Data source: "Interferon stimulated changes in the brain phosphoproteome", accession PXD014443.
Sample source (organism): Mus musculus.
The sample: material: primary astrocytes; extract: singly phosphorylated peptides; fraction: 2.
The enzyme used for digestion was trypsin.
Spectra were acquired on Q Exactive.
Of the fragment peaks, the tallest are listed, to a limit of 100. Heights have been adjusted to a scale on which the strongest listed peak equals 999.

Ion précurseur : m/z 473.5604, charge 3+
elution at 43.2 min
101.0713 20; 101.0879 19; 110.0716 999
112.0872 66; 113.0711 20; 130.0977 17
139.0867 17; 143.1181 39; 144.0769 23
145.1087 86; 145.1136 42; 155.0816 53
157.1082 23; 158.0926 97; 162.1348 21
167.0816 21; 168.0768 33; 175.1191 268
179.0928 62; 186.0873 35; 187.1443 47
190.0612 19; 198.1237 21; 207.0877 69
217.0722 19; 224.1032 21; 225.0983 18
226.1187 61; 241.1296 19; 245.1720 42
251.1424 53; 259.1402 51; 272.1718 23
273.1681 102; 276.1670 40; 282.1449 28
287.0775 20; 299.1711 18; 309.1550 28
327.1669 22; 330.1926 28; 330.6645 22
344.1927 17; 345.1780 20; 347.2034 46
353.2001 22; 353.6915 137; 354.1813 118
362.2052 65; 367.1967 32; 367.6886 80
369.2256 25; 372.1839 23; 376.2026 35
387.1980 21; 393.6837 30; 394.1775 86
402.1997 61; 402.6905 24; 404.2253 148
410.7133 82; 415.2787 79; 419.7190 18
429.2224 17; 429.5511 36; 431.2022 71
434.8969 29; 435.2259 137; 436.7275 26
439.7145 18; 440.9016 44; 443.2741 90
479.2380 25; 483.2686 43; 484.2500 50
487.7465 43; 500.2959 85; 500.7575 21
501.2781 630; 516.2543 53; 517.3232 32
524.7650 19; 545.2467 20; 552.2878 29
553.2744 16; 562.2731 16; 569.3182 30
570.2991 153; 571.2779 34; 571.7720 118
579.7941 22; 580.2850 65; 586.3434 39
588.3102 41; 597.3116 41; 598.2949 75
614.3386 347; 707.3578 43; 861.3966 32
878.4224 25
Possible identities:
1. [iTRAQ4plex]-QGLGNHS[Phospho]PGATR | 99%
Theoretical neutral mass: 1417.6585 Da | Mass error: +0.6 ppm | Explained intensity: 67% | From protein: Amyloid beta A4 precursor protein-binding family B member 1-interacting protein (Apbb1ip, Q8R5A3) | Protein positions: 501-512 | Organism: Mus musculus | Observed mass: 1417.659 Da | Stretches of unproven order: none
Interpreted peaks: immonium Q = 101.0713 | immonium H = 110.0716 | immonium R-NH3 = 112.0872 | whole tag = 145.1087 | internal-PG = 155.0816 | y1-H2O = 157.1082 | y1-NH3 = 158.0926 | y1 = 175.1191 | internal-PGA = 226.1187 | a1 = 245.1720 | y5++ = 251.1424 | y2-NH3 = 259.1402 | b1 = 273.1681 | y2 = 276.1670 | internal-PGAT = 327.1669 | b2 = 330.1926 | y3 = 347.2034 | y7-H3PO4++ = 354.1813 | b6-H2O++ = 367.1967 | b6-NH3++ = 367.6886 | b6++ = 376.2026 | y4-NH3 = 387.1980 | y4 = 404.2253 | b7-H3PO4++ = 410.7133 | a3 = 415.2787 | y9-H3PO4++ = 439.7145 | prec-H3PO4+++ = 440.9016 | b3 = 443.2741 | b4-NH3 = 483.2686 | y5-NH3 = 484.2500 | b9-H3PO4++ = 487.7465 | b4 = 500.2959 | y5 = 501.2781 | y11-H3PO4++ = 524.7650 | y10++ = 545.2467 | y6-H3PO4 = 570.2991 | a5 = 586.3434 | b5-NH3 = 597.3116 | b5 = 614.3386 | y7-H3PO4 = 707.3578 | y9-H3PO4 = 878.4224